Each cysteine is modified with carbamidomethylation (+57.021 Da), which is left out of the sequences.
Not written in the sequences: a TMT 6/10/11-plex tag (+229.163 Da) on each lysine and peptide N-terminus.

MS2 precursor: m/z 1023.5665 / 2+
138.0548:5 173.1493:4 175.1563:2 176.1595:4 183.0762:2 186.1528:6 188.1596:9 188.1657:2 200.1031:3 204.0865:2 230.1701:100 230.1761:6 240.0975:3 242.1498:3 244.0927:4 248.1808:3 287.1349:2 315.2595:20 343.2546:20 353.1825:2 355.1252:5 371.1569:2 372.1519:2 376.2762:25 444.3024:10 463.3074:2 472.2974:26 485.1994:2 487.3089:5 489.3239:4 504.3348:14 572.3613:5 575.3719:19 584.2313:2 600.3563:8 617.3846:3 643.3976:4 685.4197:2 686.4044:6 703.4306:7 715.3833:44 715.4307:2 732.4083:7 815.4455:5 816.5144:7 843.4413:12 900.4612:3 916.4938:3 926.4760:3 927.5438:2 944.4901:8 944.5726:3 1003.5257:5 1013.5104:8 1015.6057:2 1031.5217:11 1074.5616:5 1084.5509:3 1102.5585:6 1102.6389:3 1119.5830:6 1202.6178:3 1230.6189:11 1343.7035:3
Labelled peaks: 200.1031 internal AQ, 230.1701 whole tag, 242.1498 internal QL, 244.0927 internal QD, 287.1349 internal SAQ, 315.2595 a_1, 343.2546 b_1, 372.1519 internal QDQ, 376.2762 y_1, 444.3024 a_2, 472.2974 b_2, 487.3089 y_2-NH3, 504.3348 y_2, 572.3613 a_3, 575.3719 y_3, 600.3563 b_3, 685.4197 y_4-H2O, 686.4044 y_4-NH3, 703.4306 y_4, 715.3833 b_4, 815.4455 a_5, 816.5144 y_5, 843.4413 b_5, 916.4938 a_6, 926.4760 b_6-H2O, 927.5438 y_6-NH3, 944.4901 b_6, 944.5726 y_6, 1003.5257 a_7, 1013.5104 b_7-H2O, 1015.6057 y_7, 1031.5217 b_7, 1074.5616 a_8, 1084.5509 b_8-H2O, 1102.5585 b_8, 1102.6389 y_8, 1202.6178 a_9, 1230.6189 b_9, 1343.7035 b_10
Rank 1: LEQDQTSAQLQAQK
How sure: 0.99
Modifications: only the fixed ones
Theoretical neutral mass: 2045.1159 Da
Mass error: +1.3 ppm
Share of listed intensity explained: 82%
Backbone bonds with an ion: 13 of 13
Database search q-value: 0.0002
Observed mass: 2045.118 Da
Order not shown by the fragments: none

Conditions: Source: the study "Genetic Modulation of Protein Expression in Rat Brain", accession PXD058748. Species of origin: Rattus norvegicus. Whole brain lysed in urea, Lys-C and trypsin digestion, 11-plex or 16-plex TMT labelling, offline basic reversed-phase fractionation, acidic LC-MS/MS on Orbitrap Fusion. The sample: material: whole brain. Digest: trypsin. MS instrument: Orbitrap Fusion | fragmentation: HCD.